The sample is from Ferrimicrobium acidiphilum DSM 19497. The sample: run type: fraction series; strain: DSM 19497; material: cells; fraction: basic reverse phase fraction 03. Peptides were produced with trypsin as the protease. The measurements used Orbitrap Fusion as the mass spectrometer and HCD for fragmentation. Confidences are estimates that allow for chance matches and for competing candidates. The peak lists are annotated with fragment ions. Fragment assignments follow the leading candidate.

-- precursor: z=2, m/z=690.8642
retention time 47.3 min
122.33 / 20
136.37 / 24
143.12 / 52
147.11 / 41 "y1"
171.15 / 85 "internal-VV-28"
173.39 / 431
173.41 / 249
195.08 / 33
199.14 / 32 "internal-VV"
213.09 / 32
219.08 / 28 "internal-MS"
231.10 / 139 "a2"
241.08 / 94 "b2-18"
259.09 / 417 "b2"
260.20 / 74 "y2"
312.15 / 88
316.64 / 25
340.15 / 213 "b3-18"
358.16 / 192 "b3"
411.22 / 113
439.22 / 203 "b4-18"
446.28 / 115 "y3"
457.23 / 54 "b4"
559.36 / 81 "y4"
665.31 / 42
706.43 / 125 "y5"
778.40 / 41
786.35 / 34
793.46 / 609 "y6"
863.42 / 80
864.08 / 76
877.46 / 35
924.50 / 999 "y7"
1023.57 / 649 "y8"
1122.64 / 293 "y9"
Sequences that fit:
1) EEVVMSFLWLK (99%)
Modifications: none
Monoisotopic mass: 1379.7159 Da
Precursor neutral mass: 1379.714 Da